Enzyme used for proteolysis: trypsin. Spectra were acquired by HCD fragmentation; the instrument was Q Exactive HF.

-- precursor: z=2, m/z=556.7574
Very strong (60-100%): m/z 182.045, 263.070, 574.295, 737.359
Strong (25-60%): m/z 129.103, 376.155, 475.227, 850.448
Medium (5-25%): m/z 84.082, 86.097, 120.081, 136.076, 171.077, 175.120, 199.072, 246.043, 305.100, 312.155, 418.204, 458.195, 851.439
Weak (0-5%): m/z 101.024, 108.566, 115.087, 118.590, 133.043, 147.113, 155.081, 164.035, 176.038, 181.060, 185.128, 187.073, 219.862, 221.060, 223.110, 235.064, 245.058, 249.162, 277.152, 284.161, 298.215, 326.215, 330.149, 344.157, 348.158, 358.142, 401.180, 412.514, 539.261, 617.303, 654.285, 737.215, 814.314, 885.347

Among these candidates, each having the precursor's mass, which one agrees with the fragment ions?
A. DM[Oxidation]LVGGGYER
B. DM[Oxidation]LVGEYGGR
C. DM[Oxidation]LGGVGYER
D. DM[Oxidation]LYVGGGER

Answer: D
b and y ions that find a matching peak: 6 for A, 6 for B, 6 for C and 8 for D.

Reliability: almost certain
Peak annotations: 86.10 immonium L/I; 136.08 immonium Y; 175.12 y1+; 187.07 internal GE; 199.07 b2-CH4SO+; 245.06 b2-H2O+; 263.07 b2+; 312.16 b3-CH4SO+; 344.16 y3-NH3+; 348.16 a3+; 358.14 b3-H2O+; 376.16 b3+; 401.18 y4-NH3+; 418.20 y4+; 458.20 y5-NH3+; 475.23 y5+; 574.30 y6+; 737.36 y7+; 850.45 y8+